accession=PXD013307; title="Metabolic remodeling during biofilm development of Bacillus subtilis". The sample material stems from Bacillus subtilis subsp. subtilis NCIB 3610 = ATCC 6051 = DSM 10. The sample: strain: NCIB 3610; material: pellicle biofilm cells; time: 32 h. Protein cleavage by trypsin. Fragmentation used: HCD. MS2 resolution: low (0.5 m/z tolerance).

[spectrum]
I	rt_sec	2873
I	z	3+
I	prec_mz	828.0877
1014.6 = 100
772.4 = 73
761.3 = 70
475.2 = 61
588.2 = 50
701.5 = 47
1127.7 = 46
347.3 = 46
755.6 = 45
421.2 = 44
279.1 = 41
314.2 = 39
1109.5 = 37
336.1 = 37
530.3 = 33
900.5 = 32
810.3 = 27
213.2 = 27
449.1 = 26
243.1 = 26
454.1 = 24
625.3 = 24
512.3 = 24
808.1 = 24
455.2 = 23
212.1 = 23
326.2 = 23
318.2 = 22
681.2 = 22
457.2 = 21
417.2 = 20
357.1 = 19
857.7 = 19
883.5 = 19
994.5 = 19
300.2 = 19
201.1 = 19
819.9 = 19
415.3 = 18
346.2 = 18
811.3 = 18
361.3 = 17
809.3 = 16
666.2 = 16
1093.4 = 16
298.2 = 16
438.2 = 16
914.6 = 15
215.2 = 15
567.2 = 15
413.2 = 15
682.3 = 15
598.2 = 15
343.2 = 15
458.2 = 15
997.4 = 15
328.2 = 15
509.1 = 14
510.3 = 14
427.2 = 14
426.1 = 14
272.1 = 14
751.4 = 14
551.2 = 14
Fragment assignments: a3 = 272.1 | b3 = 300.2 | y4 = 509.1 | y6 = 681.2 | y12++ or b7-H2O = 751.4 | y13++ = 808.1 | y14++ = 857.7
Peptide: MAPNNQLVIWLDYDKGDSFKK - 90%
PTMs: none | Elemental formula: C113H172N28O33S | Calculated mass: 2481.2362 Da | Precursor mass error: +2.0 ppm | Organism: Bacillus subtilis | Neutral mass: 2481.241 Da | Order not fixed by the main ion series: M1-P3, N4-L7, I9-K15, G16-D17, S18-K21